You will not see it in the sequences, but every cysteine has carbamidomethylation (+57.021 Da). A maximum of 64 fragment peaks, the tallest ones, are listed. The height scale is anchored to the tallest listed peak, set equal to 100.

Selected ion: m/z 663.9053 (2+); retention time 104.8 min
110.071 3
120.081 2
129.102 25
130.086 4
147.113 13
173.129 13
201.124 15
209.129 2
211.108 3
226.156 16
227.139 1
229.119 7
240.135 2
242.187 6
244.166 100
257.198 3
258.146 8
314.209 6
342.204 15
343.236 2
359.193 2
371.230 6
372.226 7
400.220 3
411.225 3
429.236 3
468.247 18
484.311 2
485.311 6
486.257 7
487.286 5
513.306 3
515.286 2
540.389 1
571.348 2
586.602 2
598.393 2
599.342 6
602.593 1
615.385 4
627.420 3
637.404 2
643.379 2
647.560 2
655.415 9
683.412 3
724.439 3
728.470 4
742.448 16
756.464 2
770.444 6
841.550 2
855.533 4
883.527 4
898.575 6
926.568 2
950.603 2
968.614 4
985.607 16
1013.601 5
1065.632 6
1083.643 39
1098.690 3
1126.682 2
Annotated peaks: y1 at 147.113 | y2 at 244.166 | y3 at 359.193 | y4 at 487.286 | y5 at 615.385 | y6 at 728.470 | y7 at 841.550 | y8 at 898.575 | y9 at 985.607 | y10 at 1098.690 | b2 at 229.119 | b3 at 342.204 | b4 at 429.236 | b5 at 486.257 | b6 at 599.342 | b9 at 968.614 | b10 at 1083.643 | y1-18 at 129.102 | y1-17 at 130.086 | y2-18 at 226.156 | y2-17 at 227.139 | b2-18 at 211.108 | b4-18 at 411.225 | b5-18 at 468.247 | b9-18 at 950.603 | b10-18 at 1065.632 | a2 at 201.124 | a3 at 314.209 | a6 at 571.348 | internal LSG-18 at 240.135 | internal LK at 242.187 | internal KK at 257.198 | internal LSG at 258.146 | internal LLSG at 371.230 | internal KKD at 372.226 | internal LKKD at 485.311
Candidates:
- [Formyl]-SLLSGLLKKDPK [probable, 90%]
Modified residues: formylation on the N-terminus | Chemical formula: C60H107N15O18 | Share of listed intensity explained: 79% | Cleavages seen: 10 of 11 | Species: Homo sapiens | Neutral mass: 1325.796 Da | Order not fixed by the main ion series: S1-L2

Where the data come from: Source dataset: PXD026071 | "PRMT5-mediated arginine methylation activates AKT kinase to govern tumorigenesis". Sample origin: Homo sapiens. Recorded for this sample: strain: HEK293T; material: cells; genotype: HA-AKT1 overexpression; time: 48 h post transfection; extract: HA immunoprecipitation, AKT1 gel band. The digestion used trypsin. Instrument and fragmentation method: Orbitrap Fusion Lumos, HCD.